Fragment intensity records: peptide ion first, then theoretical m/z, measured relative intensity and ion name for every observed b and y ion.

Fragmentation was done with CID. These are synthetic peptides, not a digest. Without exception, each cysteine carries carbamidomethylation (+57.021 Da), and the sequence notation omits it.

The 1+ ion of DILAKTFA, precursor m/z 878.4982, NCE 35
338.171   0.01 = y3
342.202   0.32 = b3
413.239   0.54 = b4
466.266   0.20 = y4
537.303   0.20 = y5
541.334   0.28 = b5
642.382   1.00 = b6
650.387   0.14 = y6
763.471   0.14 = y7
789.451   0.92 = b7

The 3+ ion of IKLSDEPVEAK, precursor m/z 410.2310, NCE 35
147.113   0.01 = y1
174.100   0.01 = y3²⁺
218.150   0.17 = y2
221.655   0.01 = b4²⁺
223.634   0.01 = y4²⁺
242.186   0.08 = b2
272.160   1.00 = y5²⁺
279.168   0.08 = b5²⁺
336.682   0.01 = y6²⁺
343.690   0.61 = b6²⁺
347.193   0.10 = y3
355.270   0.01 = b3
392.216   0.14 = b7²⁺
394.195   0.01 = y7²⁺
441.750   0.02 = b8²⁺
442.302   0.03 = b4
446.261   0.15 = y4
494.253   0.15 = y9²⁺
506.271   0.10 = b9²⁺
541.790   0.01 = b10²⁺
543.314   0.67 = y5
557.329   0.06 = b5
558.301   0.16 = y10²⁺
672.356   0.02 = y6
686.372   0.28 = b6
783.425   0.01 = b7
787.383   0.01 = y7
874.415   0.01 = y8
882.493   0.01 = b8
1011.536   0.01 = b9

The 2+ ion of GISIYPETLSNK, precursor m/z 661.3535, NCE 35
258.145   0.04 = b3
261.156   0.01 = y2
346.185   0.01 = y6²⁺
348.188   0.04 = y3
371.229   0.07 = b4
394.711   0.01 = y7²⁺
461.272   0.02 = y4
476.243   0.07 = y8²⁺
532.785   0.02 = y9²⁺
534.292   0.26 = b5
562.320   0.03 = y5
576.301   0.27 = y10²⁺
631.345   0.01 = b6
632.843   0.01 = y11²⁺
691.362   0.02 = y6
760.388   0.01 = b7
788.415   1.00 = y7
861.435   0.01 = b8
951.478   0.69 = y8
974.519   0.04 = b9
1061.551   0.01 = b10
1064.562   0.08 = y9
1151.594   0.12 = y10
1175.594   0.01 = b11

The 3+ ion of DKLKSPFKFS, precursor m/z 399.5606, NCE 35
122.568   0.01 = b2²⁺
179.110   0.01 = b3²⁺
191.110   0.01 = y3²⁺
243.158   0.06 = b4²⁺
244.129   0.11 = b2
253.118   0.05 = y2
264.644   0.01 = y4²⁺
286.674   0.18 = b5²⁺
313.171   1.00 = y5²⁺
335.200   0.02 = b6²⁺
356.687   0.74 = y6²⁺
357.213   0.74 = b3
381.213   0.10 = y3
408.734   0.01 = b7²⁺
420.734   0.05 = y7²⁺
472.782   0.04 = b8²⁺
477.276   0.55 = y8²⁺
485.308   0.92 = b4
528.282   0.26 = y4
541.324   0.03 = y9²⁺
546.316   0.10 = b9²⁺
572.340   0.08 = b5
625.334   0.41 = y5
669.393   0.01 = b6
712.366   0.12 = y6
816.461   0.01 = b7
840.461   0.01 = y7
944.556   0.01 = b8

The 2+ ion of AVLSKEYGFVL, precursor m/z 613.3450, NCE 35
231.170   0.19 = y2
284.197   0.05 = b3
371.229   0.04 = b4
378.239   0.02 = y3
396.219   0.01 = b7²⁺
428.234   0.01 = y7²⁺
435.260   0.11 = y4
471.750   0.02 = y8²⁺
498.263   0.14 = b9²⁺
499.324   0.13 = b5
528.292   0.47 = y9²⁺
547.798   1.00 = b10²⁺
598.324   0.07 = y5
628.366   0.05 = b6
727.366   0.03 = y6
791.430   0.23 = b7
848.451   0.06 = b8
855.461   0.07 = y7
942.493   0.20 = y8
995.520   0.52 = b9
1055.577   0.23 = y9
1094.588   0.08 = b10
1154.646   0.01 = y10

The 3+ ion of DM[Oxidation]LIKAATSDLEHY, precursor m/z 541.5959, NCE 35
182.081   0.15 = y1
263.070   0.24 = b2
281.137   0.01 = y4²⁺
309.170   0.01 = b5²⁺
319.140   0.04 = y2
338.650   0.01 = y5²⁺
344.689   0.03 = b6²⁺
376.154   0.14 = b3
380.207   0.07 = b7²⁺
382.167   0.07 = y6²⁺
430.731   0.05 = b8²⁺
432.690   0.13 = y7²⁺
448.183   0.11 = y3
468.209   0.02 = y8²⁺
474.247   0.03 = b9²⁺
489.238   0.14 = b4
503.727   0.04 = y9²⁺
531.760   0.10 = b10²⁺
561.267   0.15 = y4
567.775   0.12 = y10²⁺
588.302   0.03 = b11²⁺
617.333   0.01 = b5
624.317   0.21 = y11²⁺
652.824   0.02 = b12²⁺
676.294   0.21 = y5
680.859   1.00 = y12²⁺
688.370   0.05 = b6
721.353   0.10 = b13²⁺
754.377   0.01 = y13²⁺
759.407   0.12 = b7
763.326   0.24 = y6
860.455   0.05 = b8
864.373   0.15 = y7
935.411   0.01 = y8
947.487   0.01 = b9
1006.448   0.02 = y9
1062.514   0.02 = b10
1134.543   0.01 = y10
1304.640   0.01 = b12

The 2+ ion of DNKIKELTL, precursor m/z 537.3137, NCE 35
230.077   0.05 = b2
233.150   0.13 = y2
236.132   0.01 = b4²⁺
300.179   0.01 = b5²⁺
346.234   0.02 = y3
358.172   0.07 = b3
364.701   0.01 = b6²⁺
421.243   0.03 = b7²⁺
422.779   0.14 = y7²⁺
471.256   0.98 = b4
471.766   0.98 = b8²⁺
475.276   0.04 = y4
479.800   1.00 = y8²⁺
599.351   0.03 = b5
603.371   0.26 = y5
716.455   0.34 = y6
728.394   0.03 = b6
841.478   0.15 = b7
844.550   0.10 = y7
942.525   0.06 = b8

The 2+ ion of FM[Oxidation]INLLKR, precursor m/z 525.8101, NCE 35
175.119   0.15 = y1
265.195   0.01 = y4²⁺
295.111   0.27 = b2
303.214   0.14 = y2
322.216   0.01 = y5²⁺
378.758   0.13 = y6²⁺
408.195   0.08 = b3
416.298   0.21 = y3
438.754   0.01 = b7²⁺
452.276   0.30 = y7²⁺
522.238   0.01 = b4
529.382   0.02 = y4
635.322   0.08 = b5
643.425   0.49 = y5
748.406   0.10 = b6
756.509   1.00 = y6
876.501   0.03 = b7
903.544   0.03 = y7

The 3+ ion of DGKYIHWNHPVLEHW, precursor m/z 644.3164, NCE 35
205.097   0.05 = y1
232.611   0.01 = b4²⁺
236.103   0.01 = y3²⁺
289.153   0.01 = b5²⁺
292.645   0.01 = y4²⁺
301.151   0.04 = b3
342.156   0.11 = y2
342.179   0.11 = y5²⁺
357.682   0.01 = b6²⁺
450.722   0.03 = b7²⁺
464.214   0.13 = b4
471.199   0.03 = y3
507.743   0.06 = b8²⁺
516.257   0.04 = y8²⁺
576.273   1.00 = b9²⁺
577.298   0.21 = b5
584.283   0.13 = y4
609.296   0.12 = y9²⁺
624.799   0.03 = b10²⁺
674.333   0.09 = b11²⁺
677.826   0.20 = y10²⁺
683.351   0.07 = y5
714.357   0.27 = b6
730.875   0.06 = b12²⁺
734.368   0.36 = y11²⁺
780.404   0.55 = y6
795.397   0.33 = b13²⁺
815.899   0.90 = y12²⁺
863.926   0.47 = b14²⁺
879.947   0.02 = y13²⁺
900.436   0.06 = b7
908.458   0.01 = y14²⁺
917.463   0.07 = y7
1014.479   0.08 = b8
1031.506   0.06 = y8
1151.538   0.10 = b9
1217.585   0.04 = y9
1248.591   0.01 = b10
1347.659   0.01 = b11
1354.644   0.01 = y10
1460.743   0.01 = b12
1467.728   0.01 = y11
1589.786   0.01 = b13

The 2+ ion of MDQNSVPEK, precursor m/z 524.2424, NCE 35
147.113   0.01 = y1
247.075   0.05 = b2
276.155   0.01 = y2
280.158   0.01 = y5²⁺
337.179   0.01 = y6²⁺
373.208   1.00 = y3
375.133   0.06 = b3
401.209   0.10 = y7²⁺
458.722   0.03 = y8²⁺
472.277   0.10 = y4
489.176   0.05 = b4
559.309   0.09 = y5
576.208   0.05 = b5
673.352   0.16 = y6
675.277   0.30 = b6
772.329   0.01 = b7
801.410   0.15 = y7
901.372   0.03 = b8
916.437   0.13 = y8

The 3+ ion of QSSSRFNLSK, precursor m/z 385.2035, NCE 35
147.113   0.07 = y1
174.118   0.02 = y3²⁺
216.098   0.08 = b2
231.140   0.01 = y4²⁺
234.145   0.22 = y2
273.635   0.01 = b5²⁺
303.130   0.01 = b3
304.674   0.08 = y5²⁺
347.169   0.41 = b6²⁺
347.229   0.41 = y3
382.724   0.02 = y6²⁺
390.162   0.01 = b4
404.191   0.01 = b7²⁺
426.240   0.55 = y7²⁺
460.733   0.05 = b8²⁺
461.272   0.32 = y4
469.756   1.00 = y8²⁺
504.249   0.21 = b9²⁺
513.272   0.41 = y9²⁺
546.263   0.01 = b5
608.340   0.16 = y5
764.441   0.01 = y6

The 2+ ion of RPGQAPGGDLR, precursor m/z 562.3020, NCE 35
175.119   0.02 = y1
254.161   0.02 = b2
259.140   0.01 = y5²⁺
288.203   0.65 = y2
311.183   0.01 = b3
403.230   0.01 = y3
407.214   0.01 = y8²⁺
418.704   0.01 = b9²⁺
439.241   0.01 = b4
460.251   0.01 = y4
475.246   0.01 = b10²⁺
510.278   0.02 = b5
517.273   0.01 = y5
607.331   0.01 = b6
614.326   0.01 = y6
664.353   0.01 = b7
685.363   0.04 = y7
721.374   0.01 = b8
813.421   0.01 = y8
836.401   1.00 = b9
870.443   0.03 = y9
949.485   0.02 = b10
967.496   0.03 = y10